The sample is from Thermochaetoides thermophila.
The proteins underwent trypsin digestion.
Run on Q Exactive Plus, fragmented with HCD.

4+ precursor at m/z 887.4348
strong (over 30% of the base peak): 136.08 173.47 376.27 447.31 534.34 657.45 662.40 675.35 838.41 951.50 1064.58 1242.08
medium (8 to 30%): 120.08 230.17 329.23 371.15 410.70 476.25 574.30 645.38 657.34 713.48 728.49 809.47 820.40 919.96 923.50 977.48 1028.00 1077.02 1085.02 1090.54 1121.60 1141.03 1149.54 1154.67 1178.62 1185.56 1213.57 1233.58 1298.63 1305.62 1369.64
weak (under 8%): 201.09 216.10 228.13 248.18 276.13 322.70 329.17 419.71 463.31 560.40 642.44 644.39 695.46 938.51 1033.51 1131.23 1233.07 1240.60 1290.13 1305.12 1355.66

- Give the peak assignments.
    838.41 b5
  951.50 b6
  534.34 y3
  447.31 y2
  376.27 y1
  1242.08 y20^2
  136.08 immonium Y
  675.35 b4
  662.40 y4
  1064.58 b7
  809.47 y5
  1369.64 b22^2
  120.08 immonium F
  1233.58 y20-NH3^2
  230.17 whole tag
  657.34 b4-H2O
  1085.02 y16^2
  820.40 b5-H2O
  1305.62 b21^2 isotope
  1149.54 y17^2
  919.96 y13^2
  1121.60 b8
  977.48 y14^2
  1213.57 y19^2
  574.30 b3
  1141.03 y17-NH3^2
  645.38 y4-NH3
  1178.62 b9
  1298.63 y21^2
  1028.00 y15^2
  1090.54 b18^2
  923.50 a6
  938.51 y6
  322.70 y4-H2O^2
  1240.60 b20^2
  276.13 FQ internal
  644.39 y4-H2O
  201.09 AE internal
  216.10 NT internal
  1233.07 y20-H2O^2
  1305.12 b21^2
  228.13 LGG internal

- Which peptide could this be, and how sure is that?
  [TMT6plex]-SQETYLLGGAENTDSLRDWNEEFQSAK[TMT6plex] (0.99)